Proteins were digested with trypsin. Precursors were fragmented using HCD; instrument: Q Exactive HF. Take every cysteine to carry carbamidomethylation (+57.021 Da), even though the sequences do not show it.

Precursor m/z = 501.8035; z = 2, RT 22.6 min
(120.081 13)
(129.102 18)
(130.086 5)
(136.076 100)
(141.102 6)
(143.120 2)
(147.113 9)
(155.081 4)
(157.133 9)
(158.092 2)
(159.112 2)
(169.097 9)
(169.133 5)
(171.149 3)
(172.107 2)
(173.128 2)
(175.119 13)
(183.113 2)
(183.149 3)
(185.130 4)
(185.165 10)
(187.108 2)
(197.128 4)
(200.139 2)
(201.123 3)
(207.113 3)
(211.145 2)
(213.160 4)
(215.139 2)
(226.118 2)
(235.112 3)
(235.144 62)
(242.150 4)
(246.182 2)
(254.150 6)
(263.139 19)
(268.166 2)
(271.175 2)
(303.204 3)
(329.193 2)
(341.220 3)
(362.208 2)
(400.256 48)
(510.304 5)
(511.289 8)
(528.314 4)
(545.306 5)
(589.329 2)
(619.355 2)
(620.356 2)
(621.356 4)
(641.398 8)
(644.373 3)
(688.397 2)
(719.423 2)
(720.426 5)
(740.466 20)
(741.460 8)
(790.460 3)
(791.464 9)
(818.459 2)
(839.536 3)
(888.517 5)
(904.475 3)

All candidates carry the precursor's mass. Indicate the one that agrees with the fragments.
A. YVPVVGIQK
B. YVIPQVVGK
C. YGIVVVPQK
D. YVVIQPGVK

D fits best.

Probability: 99%
Peaks accounted for: 129.102 y1-H2O, 130.086 y1-NH3, 136.076 imm. Y, 147.113 y1, 155.081 int(PG), 185.165 int(VI-CO), 213.160 int(VI), 226.118 int(QP), 235.144 a2, 242.150 int(IQ), 246.182 y2, 254.150 int(PGV), 263.139 b2, 303.204 y3, 341.220 int(VIQ), 362.208 b3, 400.256 y4, 511.289 y5-NH3, 528.314 y5, 641.398 y6, 740.466 y7, 839.536 y8